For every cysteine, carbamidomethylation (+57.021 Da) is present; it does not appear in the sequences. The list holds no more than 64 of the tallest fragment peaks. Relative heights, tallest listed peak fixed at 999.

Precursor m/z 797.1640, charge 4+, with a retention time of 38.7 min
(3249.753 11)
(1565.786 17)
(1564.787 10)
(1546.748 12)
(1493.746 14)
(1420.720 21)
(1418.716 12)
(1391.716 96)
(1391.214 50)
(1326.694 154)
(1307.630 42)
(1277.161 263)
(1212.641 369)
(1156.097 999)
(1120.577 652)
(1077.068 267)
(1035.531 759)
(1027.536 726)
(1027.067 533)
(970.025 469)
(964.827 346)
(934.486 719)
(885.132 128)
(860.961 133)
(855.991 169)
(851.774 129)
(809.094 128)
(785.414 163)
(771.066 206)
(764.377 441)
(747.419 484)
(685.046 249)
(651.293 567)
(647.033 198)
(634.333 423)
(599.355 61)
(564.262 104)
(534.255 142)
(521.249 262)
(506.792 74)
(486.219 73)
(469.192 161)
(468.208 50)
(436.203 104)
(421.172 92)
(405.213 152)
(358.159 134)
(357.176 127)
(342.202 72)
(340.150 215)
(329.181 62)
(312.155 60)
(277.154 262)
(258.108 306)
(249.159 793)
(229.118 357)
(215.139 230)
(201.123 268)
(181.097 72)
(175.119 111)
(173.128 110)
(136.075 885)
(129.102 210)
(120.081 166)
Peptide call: LYQEVEIASVDAFQGREKDFIILSCVR (99%)
Mods: only the fixed ones
Elemental formula: C142H225N37O44S
Calculated mass: 3184.6227 Da
Matched intensity: 60%
Source protein: Regulator of nonsense transcripts 1 (UPF1, Q92900)
Position in protein: 828-854
Taxon: Homo sapiens
Assigned peaks:
- y1, 175.12
- y4, 521.25
- y5, 634.33
- y6, 747.42
- y14^2, 860.96
- y17^2, 1027.54
- y18^2, 1077.07
- y19^2, 1120.58
- y20^2, 1156.10
- y20^3, 771.07
- y21^2, 1212.64
- y22^2, 1277.16
- y22^3, 851.77
- y23^2, 1326.69
- y24^2, 1391.21
- b2, 277.15
- b3, 405.21
- b4, 534.26
- a2, 249.16
- internal-LS-CO, 173.13
- internal-LS, 201.12
- internal-EV, 229.12
- internal-QE, 258.11
- internal-EVE-H2O, 340.15
- internal-VEI, 342.20
- internal-QEV, 357.18
- internal-EVE, 358.16
- internal-YQE, 421.17
- internal-QEVE, 486.22
- imm F, 120.08
- imm Y, 136.08
- y24^2 13C, 1391.72

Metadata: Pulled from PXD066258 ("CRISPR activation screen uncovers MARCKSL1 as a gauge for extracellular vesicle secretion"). Sampled organism(s): Homo sapiens. TurboID streptavidin pull-down gel bands; reduction, alkylation, in-gel trypsin digestion. Proteins were cut into peptides with trypsin. Fragmentation technique: HCD.